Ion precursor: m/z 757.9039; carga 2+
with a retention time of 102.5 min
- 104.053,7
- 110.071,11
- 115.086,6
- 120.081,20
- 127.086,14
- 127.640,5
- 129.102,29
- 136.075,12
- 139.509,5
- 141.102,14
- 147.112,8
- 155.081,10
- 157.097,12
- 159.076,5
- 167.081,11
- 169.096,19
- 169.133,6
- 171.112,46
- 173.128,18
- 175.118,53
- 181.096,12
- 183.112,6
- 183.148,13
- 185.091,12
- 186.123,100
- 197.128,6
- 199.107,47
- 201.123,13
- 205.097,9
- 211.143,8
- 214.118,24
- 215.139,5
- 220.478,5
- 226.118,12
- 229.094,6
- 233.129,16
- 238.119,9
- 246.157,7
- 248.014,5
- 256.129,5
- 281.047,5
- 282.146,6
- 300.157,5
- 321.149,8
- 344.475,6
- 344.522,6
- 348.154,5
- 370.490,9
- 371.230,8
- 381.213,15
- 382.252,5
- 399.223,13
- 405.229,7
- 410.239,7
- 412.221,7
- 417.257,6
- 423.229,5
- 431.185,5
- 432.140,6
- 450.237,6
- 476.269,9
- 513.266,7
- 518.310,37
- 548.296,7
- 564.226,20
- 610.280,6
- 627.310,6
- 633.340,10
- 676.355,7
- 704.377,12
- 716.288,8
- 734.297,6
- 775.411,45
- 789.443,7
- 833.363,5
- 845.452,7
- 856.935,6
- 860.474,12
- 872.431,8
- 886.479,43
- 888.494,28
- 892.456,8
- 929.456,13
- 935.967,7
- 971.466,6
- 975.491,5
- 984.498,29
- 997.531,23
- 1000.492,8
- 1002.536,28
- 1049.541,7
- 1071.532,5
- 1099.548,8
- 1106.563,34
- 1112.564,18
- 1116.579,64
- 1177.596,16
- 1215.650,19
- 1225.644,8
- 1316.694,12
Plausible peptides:
  TPTVNNIAADLMVR | 99%
Elemental formula: C64H111N19O21S | Error: +0.6 ppm | Share of listed intensity explained: 37% | Backbone bonds with an ion: 11 of 13 | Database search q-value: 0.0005 | Protein: Glycerol-3-phosphate acyltransferase (plsB, P58130) | Residues: 502-515 | Precursor neutral mass: 1513.793 Da | Residues whose order the peaks leave open: T1-P2, M12-V13
Fragment matches:
y10 1116.58
y1 175.12
b2 199.11
a2 171.11
y7 775.41
y4 518.31
y9 1002.54
y8 888.49
y11 1215.65
b4-H2O 381.21
b4 399.22
b2-H2O 181.10
y12 1316.69
y6 704.38
y5 633.34
a4 371.23
y10-NH3 1099.55
int. PTVN 412.22
immonium M 104.05
b5 513.27
y3 405.23
b6 627.31
b6-NH3 610.28
b3-H2O 282.15
b3 300.16

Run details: PURE reactions (37 °C, 16 h) digested overnight with trypsin in ammonium bicarbonate; nano-LC C18 (50 cm, 105 min gradient) on Q Exactive Plus, data-dependent top-10 HCD. Recorded for this sample: material: cell-free expression reaction (PURE system); time: 16 h at 37 °C; extract: tryptic digest. Proteins were cut into peptides with trypsin.